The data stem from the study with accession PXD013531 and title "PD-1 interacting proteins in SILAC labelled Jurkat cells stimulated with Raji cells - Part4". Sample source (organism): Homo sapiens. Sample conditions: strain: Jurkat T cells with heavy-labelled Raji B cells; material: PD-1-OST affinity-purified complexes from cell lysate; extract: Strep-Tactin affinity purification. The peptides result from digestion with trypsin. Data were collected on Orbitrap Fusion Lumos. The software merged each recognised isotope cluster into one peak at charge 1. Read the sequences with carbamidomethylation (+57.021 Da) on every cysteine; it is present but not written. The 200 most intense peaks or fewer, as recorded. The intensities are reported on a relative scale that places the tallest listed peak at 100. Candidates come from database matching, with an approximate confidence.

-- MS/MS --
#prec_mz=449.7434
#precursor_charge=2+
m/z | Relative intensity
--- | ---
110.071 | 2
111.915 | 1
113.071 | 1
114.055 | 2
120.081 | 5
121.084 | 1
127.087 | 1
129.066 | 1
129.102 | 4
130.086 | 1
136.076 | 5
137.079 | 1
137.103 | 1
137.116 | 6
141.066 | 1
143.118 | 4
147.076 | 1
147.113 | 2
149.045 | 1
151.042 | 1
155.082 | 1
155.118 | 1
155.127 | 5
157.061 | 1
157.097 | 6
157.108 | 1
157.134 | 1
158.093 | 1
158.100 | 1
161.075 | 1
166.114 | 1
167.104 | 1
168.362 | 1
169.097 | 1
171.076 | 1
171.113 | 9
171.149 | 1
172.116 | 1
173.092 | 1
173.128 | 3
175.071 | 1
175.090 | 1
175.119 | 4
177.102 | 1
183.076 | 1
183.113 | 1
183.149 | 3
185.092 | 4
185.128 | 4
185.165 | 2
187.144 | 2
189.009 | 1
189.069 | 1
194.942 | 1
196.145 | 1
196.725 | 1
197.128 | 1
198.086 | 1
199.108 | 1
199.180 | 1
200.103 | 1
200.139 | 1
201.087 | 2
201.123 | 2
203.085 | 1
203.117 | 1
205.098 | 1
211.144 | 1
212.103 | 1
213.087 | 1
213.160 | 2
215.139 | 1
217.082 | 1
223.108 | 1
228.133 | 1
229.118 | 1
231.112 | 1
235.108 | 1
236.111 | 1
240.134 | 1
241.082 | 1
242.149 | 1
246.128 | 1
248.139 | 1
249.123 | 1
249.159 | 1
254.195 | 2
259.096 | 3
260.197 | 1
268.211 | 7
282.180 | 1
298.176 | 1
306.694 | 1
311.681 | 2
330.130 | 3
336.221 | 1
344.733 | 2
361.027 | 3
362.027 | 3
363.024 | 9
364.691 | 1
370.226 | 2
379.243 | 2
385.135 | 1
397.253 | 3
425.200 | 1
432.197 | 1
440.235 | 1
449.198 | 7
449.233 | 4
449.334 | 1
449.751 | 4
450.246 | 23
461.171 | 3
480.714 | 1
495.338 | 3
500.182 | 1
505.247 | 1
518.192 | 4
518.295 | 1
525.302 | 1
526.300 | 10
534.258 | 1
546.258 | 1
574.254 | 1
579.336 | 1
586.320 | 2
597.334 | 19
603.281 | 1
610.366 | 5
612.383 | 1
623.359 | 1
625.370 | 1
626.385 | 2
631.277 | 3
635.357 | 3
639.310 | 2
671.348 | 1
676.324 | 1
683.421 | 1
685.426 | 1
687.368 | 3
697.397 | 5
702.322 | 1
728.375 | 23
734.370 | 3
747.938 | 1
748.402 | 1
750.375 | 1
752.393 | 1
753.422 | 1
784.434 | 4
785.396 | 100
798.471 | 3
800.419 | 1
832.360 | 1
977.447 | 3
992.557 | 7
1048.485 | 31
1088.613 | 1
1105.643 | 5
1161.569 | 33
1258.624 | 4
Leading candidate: IGMAEEIK[Label:13C(6)15N(2)]
Chance of being right: 0.99
Not ruled out: n/a
Mods: a heavy SILAC label on K8; Molecular formula: C32[13C]6H67N7[15N]2O13S; Monoisotopic mass: 897.4721 Da; Cleavages seen: 7 of 7; Protein's organism: Homo sapiens; Observed mass: 897.472 Da; Residues whose order the peaks leave open: none
Fragment ions:
| m/z | ion |
|---|---|
| 155.127 | y1 |
| 268.211 | y2 |
| 397.253 | y3 |
| 526.300 | y4 |
| 597.334 | y5 |
| 728.375 | y6 |
| 364.691 | y6++ |
| 785.396 | y7 |
| 171.113 | b2 |
| 631.277 | b6 |
| 137.116 | y1-H2O |
| 379.243 | y3-H2O |
| 143.118 | a2 |
| 603.281 | a6 |
| 161.075 | int(GM-CO) |
| 173.092 | int(AE-CO) |
| 175.090 | int(MA-CO) |
| 183.076 | int(AE-H2O) |
| 189.069 | int(GM) |
| 201.087 | int(AE) |
| 203.085 | int(MA) |
| 330.130 | int(AEE) |
| 461.171 | int(MAEE) |
| 172.116 | b2 13C |